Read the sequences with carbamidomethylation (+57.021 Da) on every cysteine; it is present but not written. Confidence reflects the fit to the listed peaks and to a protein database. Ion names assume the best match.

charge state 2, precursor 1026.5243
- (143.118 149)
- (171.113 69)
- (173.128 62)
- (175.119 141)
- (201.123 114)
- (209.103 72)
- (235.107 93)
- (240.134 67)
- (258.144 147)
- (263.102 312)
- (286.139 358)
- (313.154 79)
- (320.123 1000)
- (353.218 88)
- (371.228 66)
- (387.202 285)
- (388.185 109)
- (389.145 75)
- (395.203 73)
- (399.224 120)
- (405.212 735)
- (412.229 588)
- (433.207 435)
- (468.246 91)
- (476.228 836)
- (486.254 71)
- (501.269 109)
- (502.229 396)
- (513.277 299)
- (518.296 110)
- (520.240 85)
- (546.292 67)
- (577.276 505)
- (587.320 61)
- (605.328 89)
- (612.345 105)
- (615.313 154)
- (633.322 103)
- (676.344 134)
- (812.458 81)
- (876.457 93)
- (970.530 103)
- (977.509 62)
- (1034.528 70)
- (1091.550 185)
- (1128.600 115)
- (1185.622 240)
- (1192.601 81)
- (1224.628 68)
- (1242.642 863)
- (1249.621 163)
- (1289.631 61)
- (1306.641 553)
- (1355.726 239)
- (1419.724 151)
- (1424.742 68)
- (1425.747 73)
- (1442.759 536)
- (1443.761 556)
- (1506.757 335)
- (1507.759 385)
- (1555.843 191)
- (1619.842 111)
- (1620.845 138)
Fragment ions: 175.12 [y1 +R]; 476.23 [y4 +PGM(ox)]; 577.28 [y5 +T]; 676.34 [y6 +V]; 876.46 [y8 +SL]; 977.51 [y9 +T]; 1034.53 [y10 +G]; 1091.55 [y11 +G]; 1192.60 [y12 +T]; 1249.62 [y13 +G]; 1306.64 [y14 +G]; 1419.72 [y15 +L]; 1506.76 [y16 +S]; 1619.84 [y17 +I]; 263.10 [b2 +FD]; 320.12 [b3 +G]; 433.21 [b4 +I]; 546.29 [b5 +I]; 633.32 [b6 +S]; 412.23 [y4-64]; 513.28 [y5-64]; 612.35 [y6-64]; 812.46 [y8-64]; 970.53 [y10-64]; 1128.60 [y12-64]; 1185.62 [y13-64]; 1242.64 [y14-64]; 1355.73 [y15-64]; 1442.76 [y16-64]; 1555.84 [y17-64]; 615.31 [b6-18]; 235.11 [a2]; 405.21 [a4]; 518.30 [a5]; 605.33 [a6]; 143.12 [int(GI-28)]; 171.11 [int(GI)]; 173.13 [int(IS-28)]; 201.12 [int(IS)]; 240.13 [int(SLG-18)]; 258.14 [int(SLG)]; 286.14 [int(DGI)]; 371.23 [int(GIIS)]; 399.22 [int(DGII)]; 1443.76 [y16-64 isotope]; 1507.76 [y16 isotope]; 1620.85 [y17 isotope]
Rank 1: FDGIISLGGTGGTSLVTPGM(ox)R
Conf.: very high
Elemental formula: C88H146N24O30S
Precursor error: -0.8 ppm
Explained intensity: 87%
Cleavages seen: 16 of 20
Precursor neutral mass: 2051.034 Da

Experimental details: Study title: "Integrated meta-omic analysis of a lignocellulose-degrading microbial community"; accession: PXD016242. Conditions of this sample: organism: SEM1b microbial consortium (Ruminiclostridium thermocellum, Coprothermobacter proteolyticus, Methanothermobacter thermautotrophicus and others); material: cells from culture; medium: spruce cellulose medium; time: 18 h. Proteins were proteolysed with trypsin. Spectra were acquired by HCD fragmentation; the instrument was Q Exactive.